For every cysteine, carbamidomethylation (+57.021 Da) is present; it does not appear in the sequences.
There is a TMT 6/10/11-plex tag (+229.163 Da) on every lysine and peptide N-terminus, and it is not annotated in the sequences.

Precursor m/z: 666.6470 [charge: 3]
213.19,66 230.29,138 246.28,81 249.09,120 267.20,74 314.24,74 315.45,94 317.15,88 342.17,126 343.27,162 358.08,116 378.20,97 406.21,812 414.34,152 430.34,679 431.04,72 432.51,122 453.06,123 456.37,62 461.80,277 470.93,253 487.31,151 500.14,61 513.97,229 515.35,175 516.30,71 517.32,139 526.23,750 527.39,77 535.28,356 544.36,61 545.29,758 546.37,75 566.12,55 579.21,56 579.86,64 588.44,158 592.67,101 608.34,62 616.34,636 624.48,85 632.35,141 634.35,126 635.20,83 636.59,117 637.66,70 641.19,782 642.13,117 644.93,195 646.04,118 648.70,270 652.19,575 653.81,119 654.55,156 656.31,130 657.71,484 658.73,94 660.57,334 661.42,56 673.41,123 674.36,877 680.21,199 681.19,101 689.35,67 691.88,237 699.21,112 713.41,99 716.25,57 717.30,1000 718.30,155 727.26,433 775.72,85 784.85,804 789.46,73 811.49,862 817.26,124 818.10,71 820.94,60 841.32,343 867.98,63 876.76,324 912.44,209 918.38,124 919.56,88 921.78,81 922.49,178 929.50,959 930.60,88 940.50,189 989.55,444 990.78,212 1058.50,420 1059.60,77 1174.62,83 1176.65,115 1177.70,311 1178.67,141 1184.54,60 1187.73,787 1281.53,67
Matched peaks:
ion	m/z
y2	246.28
y8+++	314.24
y3	317.15
y7++	406.21
y4	430.34
y12+++ or y8-H2O++	461.80
y8++	470.93
b2	487.31
y9++	535.28
y5	545.29
y5 isotope	546.37
a3	588.44
y10++	592.67
b3	616.34
y11-H2O++	632.35
y11++	641.19
b9-H2O++	653.81
y6-H2O	656.31
p-H2O+++	660.57
y6	674.36
a4	689.35
y12++	691.88
b4	717.30
b4 isotope	718.30
b10++	727.26
b11++	784.85
y7	811.49
y14++	820.94
b12++	841.32
b13-H2O++	867.98
b13++	876.76
b14++ or b6-NH3	912.44
y8-H2O	922.49
b6	929.50
b6 isotope	930.60
y8	940.50
b7	1058.50
b7 isotope	1059.60
y10	1184.54
y11	1281.53
Interpretation: QEETPDEEHEDLAAR (high)
Mods: only the fixed ones | Share of listed intensity explained: 59% | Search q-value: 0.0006 | Organism: Paratrimastix pyriformis | Neutral mass: 1996.919 Da | Termini: one end was not made by the enzyme | Residues whose order the peaks leave open: A14-R15

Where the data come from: The origin of the sample is Paratrimastix pyriformis. Experimental condition: material: cells; tmt channels: differential centrifugation subcellular fractions (LOPIT). The digesting enzyme was trypsin. Spectra from Orbitrap Fusion, fragmentation method CID. Fragment m/z values are accurate only to about 0.5.